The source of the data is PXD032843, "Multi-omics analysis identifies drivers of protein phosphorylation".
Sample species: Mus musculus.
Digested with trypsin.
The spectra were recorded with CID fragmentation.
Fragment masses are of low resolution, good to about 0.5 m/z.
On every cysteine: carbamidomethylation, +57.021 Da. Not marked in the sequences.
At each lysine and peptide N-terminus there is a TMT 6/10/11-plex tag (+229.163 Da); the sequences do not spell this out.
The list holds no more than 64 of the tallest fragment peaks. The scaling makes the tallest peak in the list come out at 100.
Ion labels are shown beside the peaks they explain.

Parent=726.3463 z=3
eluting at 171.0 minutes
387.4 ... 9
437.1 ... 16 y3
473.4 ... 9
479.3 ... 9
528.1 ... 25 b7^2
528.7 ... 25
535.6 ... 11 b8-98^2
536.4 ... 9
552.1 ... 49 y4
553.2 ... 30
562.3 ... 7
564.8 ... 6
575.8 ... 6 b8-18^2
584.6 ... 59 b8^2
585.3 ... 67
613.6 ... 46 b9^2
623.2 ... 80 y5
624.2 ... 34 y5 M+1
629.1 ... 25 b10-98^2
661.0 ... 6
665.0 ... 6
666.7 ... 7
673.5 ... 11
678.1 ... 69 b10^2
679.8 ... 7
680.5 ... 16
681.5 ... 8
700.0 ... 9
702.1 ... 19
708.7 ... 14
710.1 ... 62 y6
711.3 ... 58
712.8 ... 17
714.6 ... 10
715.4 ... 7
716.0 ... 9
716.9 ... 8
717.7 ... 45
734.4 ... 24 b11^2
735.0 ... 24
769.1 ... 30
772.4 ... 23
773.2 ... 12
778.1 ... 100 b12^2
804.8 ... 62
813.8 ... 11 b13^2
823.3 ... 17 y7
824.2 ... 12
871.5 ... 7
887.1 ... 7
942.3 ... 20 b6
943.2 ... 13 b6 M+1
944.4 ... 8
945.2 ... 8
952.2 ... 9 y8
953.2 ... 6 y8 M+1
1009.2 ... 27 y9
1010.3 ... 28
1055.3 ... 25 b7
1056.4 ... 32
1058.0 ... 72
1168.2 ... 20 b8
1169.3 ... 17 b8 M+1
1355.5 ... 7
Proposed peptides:
#1 SLS[Phospho]ESELIGELSADFDR (prob. 0.55)
#2 S[Phospho]LSESELIGELSADFDR (prob. 0.25)
#3 SLSES[Phospho]ELIGELSADFDR (prob. 0.20)
Same sequence; the site is what is uncertain.
Source protein: Calpastatin (Cast, P51125); Observed mass: 2176.017 Da